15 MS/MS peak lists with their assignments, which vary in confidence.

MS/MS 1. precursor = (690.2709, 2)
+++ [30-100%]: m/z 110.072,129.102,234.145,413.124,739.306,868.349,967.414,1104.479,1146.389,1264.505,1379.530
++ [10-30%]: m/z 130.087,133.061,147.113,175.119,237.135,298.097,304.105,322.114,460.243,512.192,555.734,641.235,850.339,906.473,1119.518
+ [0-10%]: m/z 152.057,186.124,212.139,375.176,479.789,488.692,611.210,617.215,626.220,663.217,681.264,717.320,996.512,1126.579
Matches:
1. DC(cam)HVEPC(cam)PESK with a sodium ion in place of a proton (+21.982 Da); the site is not settled [90%]
Precursor neutral mass: 1378.527 Da
Identified fragments: {"110.072": "Imm-H", "129.102": "y1-H2O", "130.087": "y1-NH3", "147.113": "y1", "234.145": "y2", "237.135": "internal-HV", "298.097": "internal-C(cam)H", "413.124": "b3", "460.243": "y4", "512.192": "b4", "617.215": "b10^2", "663.217": "b5", "681.264": "prec-H2O^2", "717.320": "y6", "850.339": "y7-H2O", "868.349": "y7", "967.414": "y8", "1104.479": "y9", "1146.389": "b9", "1264.505": "y10", "1379.530": "prec"}

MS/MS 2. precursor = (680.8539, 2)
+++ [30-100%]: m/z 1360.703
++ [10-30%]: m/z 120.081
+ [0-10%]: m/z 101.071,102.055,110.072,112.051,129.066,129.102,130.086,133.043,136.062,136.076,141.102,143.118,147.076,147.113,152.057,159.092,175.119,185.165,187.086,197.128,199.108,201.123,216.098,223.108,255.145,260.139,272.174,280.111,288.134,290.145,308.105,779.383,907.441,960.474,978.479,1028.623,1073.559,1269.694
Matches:
1. TWIGEDVSGLQR [45%]
Precursor neutral mass: 1359.693 Da
Identified fragments: {"101.071": "Imm-Q", "102.055": "Imm-E", "159.092": "Imm-W", "175.119": "y1", "260.139": "a2", "288.134": "b2", "960.474": "y9", "1073.559": "y10"}

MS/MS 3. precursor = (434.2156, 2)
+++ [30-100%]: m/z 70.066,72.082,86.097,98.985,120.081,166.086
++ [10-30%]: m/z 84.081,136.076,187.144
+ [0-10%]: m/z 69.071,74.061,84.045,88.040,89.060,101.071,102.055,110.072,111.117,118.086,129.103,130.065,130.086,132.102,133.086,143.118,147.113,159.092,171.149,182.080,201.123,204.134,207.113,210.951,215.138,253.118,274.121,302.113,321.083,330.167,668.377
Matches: not identified
Precursor neutral mass: 866.417 Da

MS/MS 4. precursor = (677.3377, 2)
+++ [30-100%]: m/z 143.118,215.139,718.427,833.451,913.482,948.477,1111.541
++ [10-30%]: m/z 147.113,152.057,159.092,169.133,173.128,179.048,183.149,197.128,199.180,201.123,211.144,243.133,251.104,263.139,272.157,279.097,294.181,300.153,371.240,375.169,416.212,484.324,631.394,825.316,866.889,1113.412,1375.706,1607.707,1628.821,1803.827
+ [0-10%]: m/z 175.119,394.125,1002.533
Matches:
1. EIYDDSFIRPV [99%]
Precursor neutral mass: 1352.661 Da | Residues whose order the peaks leave open: E1-I2, P10-V11
Identified fragments: {"197.128": "y2-H2O", "215.139": "y2", "243.133": "b2", "371.240": "y3", "394.125": "internal-YDD", "484.324": "y4", "631.394": "y5", "718.427": "y6", "833.451": "y7", "948.477": "y8", "1111.541": "y9"}

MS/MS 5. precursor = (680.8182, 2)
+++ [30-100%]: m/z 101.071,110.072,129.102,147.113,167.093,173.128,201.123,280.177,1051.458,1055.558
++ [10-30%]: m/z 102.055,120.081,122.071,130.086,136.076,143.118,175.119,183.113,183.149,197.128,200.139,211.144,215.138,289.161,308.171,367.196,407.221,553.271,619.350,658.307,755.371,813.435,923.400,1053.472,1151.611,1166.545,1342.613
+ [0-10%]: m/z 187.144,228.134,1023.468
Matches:
1. H(cam)LEFSHDQYK [50%]
2. (cam)-HLEFSHDQYK [40%]
The peaks do not settle the modification site.
Precursor neutral mass: 1359.622 Da
Identified fragments for the leading candidate: {"101.071": "Imm-Q", "102.055": "Imm-E", "110.072": "Imm-H", "120.081": "Imm-F", "129.102": "y1-H2O", "130.086": "y1-NH3", "136.076": "Imm-Y", "147.113": "y1", "167.093": "a1", "280.177": "a2", "308.171": "b2", "923.400": "b7", "1023.468": "a8", "1051.458": "b8", "1053.472": "y8", "1166.545": "y9"}

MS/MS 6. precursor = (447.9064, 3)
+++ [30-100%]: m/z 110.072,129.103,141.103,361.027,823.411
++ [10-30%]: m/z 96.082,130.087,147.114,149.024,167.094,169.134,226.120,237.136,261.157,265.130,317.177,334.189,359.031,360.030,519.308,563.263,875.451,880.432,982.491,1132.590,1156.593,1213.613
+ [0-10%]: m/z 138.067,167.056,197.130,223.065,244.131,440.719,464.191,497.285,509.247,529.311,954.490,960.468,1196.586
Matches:
1. (cam)-KPVHPNDHVNK [35%]
2. KPVH(cam)PNDHVNK [30%]
The peaks do not settle the modification site.
Precursor neutral mass: 1340.697 Da
Identified fragments for the leading candidate: {"110.072": "Imm-H", "129.103": "y1-H2O", "130.087": "y1-NH3", "147.114": "y1", "244.131": "y2-NH3", "261.157": "y2", "334.189": "internal-PVH", "464.191": "internal-HPND", "497.285": "y4", "519.308": "b4", "563.263": "internal-PNDHV", "823.411": "y7", "954.490": "a8", "960.468": "y8", "982.491": "b8", "1156.593": "y10"}

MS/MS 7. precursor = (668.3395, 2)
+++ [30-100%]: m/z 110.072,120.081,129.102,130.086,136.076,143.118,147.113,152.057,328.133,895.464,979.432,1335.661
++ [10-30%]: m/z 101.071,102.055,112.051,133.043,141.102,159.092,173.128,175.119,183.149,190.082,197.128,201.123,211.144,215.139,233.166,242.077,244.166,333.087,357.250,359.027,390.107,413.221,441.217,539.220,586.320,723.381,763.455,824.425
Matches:
1. C(pyrocam)LALATHDNPLK [70%]
Precursor neutral mass: 1334.664 Da
Identified fragments: {"110.072": "Imm-H", "129.102": "y1-H2O", "130.086": "y1-NH3", "147.113": "y1", "328.133": "b3", "357.250": "y3", "413.221": "a4", "441.217": "b4", "586.320": "y5", "723.381": "y6", "824.425": "y7", "895.464": "y8", "979.432": "b9"}

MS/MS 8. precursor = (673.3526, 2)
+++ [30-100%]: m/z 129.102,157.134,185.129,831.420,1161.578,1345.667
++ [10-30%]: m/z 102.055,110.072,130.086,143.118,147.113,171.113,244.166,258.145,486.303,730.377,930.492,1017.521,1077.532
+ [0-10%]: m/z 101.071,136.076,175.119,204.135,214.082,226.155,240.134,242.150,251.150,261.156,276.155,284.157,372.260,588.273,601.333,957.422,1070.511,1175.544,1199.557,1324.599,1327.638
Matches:
1. ALGSSVTEN(deam)NKPK [95%]
Precursor neutral mass: 1344.691 Da | Residues whose order the peaks leave open: A1-L2
Identified fragments: {"102.055": "Imm-E", "129.102": "y1-H2O", "130.086": "y1-NH3", "143.118": "internal-LG-CO", "147.113": "y1", "157.134": "a2", "171.113": "internal-LG", "185.129": "b2", "226.155": "y2-H2O", "240.134": "internal-LGS-H2O", "242.150": "b3", "244.166": "y2", "258.145": "internal-LGS", "372.260": "y3", "486.303": "y4", "601.333": "y5", "730.377": "y6", "831.420": "y7", "930.492": "y8", "957.422": "b10-NH3", "1017.521": "y9", "1161.578": "y11"}

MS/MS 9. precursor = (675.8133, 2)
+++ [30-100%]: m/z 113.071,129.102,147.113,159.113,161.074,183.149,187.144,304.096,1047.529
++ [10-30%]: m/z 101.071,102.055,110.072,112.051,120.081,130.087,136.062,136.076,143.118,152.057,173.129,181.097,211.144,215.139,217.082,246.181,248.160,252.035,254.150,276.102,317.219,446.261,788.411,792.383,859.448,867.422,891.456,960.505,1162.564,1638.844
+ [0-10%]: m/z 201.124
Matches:
1. (cam)-MDSTANEVEAVK [75%]
2. M(cam)DSTANEVEAVK [10%]
The peaks do not settle the modification site.
Precursor neutral mass: 1349.612 Da
Identified fragments for the leading candidate: {"102.055": "Imm-E", "129.102": "y1-H2O", "130.087": "y1-NH3", "147.113": "y1", "161.074": "a1", "246.181": "y2", "276.102": "a2", "304.096": "b2", "317.219": "y3", "446.261": "y4", "788.411": "y7", "859.448": "y8", "960.505": "y9", "1047.529": "y10", "1162.564": "y11"}

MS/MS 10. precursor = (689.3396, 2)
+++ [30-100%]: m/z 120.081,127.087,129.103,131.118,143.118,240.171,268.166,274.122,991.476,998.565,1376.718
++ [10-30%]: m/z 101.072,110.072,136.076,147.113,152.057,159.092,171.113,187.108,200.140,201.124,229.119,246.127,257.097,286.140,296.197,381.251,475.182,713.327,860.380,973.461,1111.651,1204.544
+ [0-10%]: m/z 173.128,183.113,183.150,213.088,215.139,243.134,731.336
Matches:
1. LC(cam)LPDFDKQEL [60%]
Precursor neutral mass: 1376.665 Da
Identified fragments: {"101.072": "Imm-Q", "120.081": "Imm-F", "243.134": "y2-H2O", "246.127": "a2", "274.122": "b2", "475.182": "internal-PDFD", "731.336": "internal-PDFDKQ", "973.461": "y8-H2O", "991.476": "y8"}

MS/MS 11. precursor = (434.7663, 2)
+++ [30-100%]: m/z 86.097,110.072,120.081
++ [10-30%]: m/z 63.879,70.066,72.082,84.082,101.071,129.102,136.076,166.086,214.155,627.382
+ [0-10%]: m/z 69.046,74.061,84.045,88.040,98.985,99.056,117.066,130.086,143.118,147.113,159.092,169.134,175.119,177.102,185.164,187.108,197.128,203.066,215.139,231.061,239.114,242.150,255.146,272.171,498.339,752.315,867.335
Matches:
1. (cam)-ALEIIPR [50%]
Precursor neutral mass: 867.518 Da
Identified fragments: {"70.066": "Imm-P", "84.045": "Imm-E-H2O", "86.097": "Imm-L/I", "101.071": "a1", "175.119": "y1", "214.155": "a2", "242.150": "b2", "255.146": "y2-NH3", "272.171": "y2", "498.339": "y4", "627.382": "y5"}

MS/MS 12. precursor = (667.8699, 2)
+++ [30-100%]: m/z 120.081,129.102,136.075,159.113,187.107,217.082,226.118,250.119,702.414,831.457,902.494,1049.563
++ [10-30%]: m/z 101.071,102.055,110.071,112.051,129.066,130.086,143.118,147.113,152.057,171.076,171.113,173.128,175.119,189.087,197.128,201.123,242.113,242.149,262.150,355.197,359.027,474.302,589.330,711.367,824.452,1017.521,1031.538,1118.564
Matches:
1. SVVPQLTGGSVYK [90%]
Precursor neutral mass: 1333.725 Da | Residues whose order the peaks leave open: S1-V2, P4-Q5, T7-Y12
Identified fragments: {"101.071": "Imm-Q", "129.102": "y1-H2O", "130.086": "y1-NH3", "136.075": "Imm-Y", "147.113": "y1", "159.113": "a2", "187.107": "b2", "711.367": "y7", "824.452": "y8", "1049.563": "y10"}

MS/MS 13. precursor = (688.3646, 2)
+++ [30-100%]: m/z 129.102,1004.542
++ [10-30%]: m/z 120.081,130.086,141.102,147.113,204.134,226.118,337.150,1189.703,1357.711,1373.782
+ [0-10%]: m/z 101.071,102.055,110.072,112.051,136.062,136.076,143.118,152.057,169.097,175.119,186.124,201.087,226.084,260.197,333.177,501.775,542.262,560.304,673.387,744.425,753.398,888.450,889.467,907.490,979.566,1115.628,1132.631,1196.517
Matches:
1. ENKPYALNLE(cam)K [75%]
Precursor neutral mass: 1374.715 Da
Identified fragments: {"102.055": "a1", "129.102": "y1-H2O", "130.086": "y1-NH3", "136.076": "Imm-Y", "147.113": "y1", "226.084": "b2-H2O", "333.177": "y2", "560.304": "y4", "673.387": "y5", "744.425": "y6", "907.490": "y7", "1004.542": "y8", "1132.631": "y9"}

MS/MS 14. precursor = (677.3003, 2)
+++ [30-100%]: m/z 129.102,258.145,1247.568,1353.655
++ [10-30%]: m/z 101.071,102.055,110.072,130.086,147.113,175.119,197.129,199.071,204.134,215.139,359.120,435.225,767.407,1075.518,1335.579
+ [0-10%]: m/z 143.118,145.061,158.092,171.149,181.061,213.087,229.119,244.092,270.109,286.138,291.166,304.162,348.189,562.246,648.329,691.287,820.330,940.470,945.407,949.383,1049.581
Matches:
1. EFSEAKDENER [40%]
2. DLC(cam)FVGEDVDGK [10%]
More than one peptide fits the precursor and some of the fragments.
Precursor neutral mass: 1352.586 Da
Identified fragments for the leading candidate: {"102.055": "a1", "158.092": "y1-NH3", "175.119": "y1", "304.162": "y2"}

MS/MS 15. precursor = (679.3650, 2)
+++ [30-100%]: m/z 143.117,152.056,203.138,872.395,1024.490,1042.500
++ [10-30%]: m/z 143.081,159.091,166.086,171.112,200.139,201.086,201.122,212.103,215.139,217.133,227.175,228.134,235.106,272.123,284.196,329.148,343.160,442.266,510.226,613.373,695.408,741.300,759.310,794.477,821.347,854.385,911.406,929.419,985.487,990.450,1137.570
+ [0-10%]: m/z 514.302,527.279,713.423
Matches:
1. GLGTDEDAIIGILA [99%]
Precursor neutral mass: 1356.715 Da | Residues whose order the peaks leave open: G1-L2, T4-A8, L13-A14
Identified fragments: {"143.117": "a2", "171.112": "b2", "200.139": "a3", "203.138": "y2", "227.175": "internal-II", "228.134": "b3", "284.196": "internal-IIG", "741.300": "b8-H2O", "759.310": "b8", "854.385": "b9-H2O", "872.395": "b9", "985.487": "b10", "1024.490": "b11-H2O", "1042.500": "b11", "1137.570": "b12-H2O"}

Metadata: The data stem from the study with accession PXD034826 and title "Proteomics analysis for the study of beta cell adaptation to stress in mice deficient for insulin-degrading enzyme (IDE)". Organism: Mus musculus. Protease: trypsin. The instrument in this experiment was timsTOF. Fragments with a clear isotope pattern were recalculated as singly charged ions.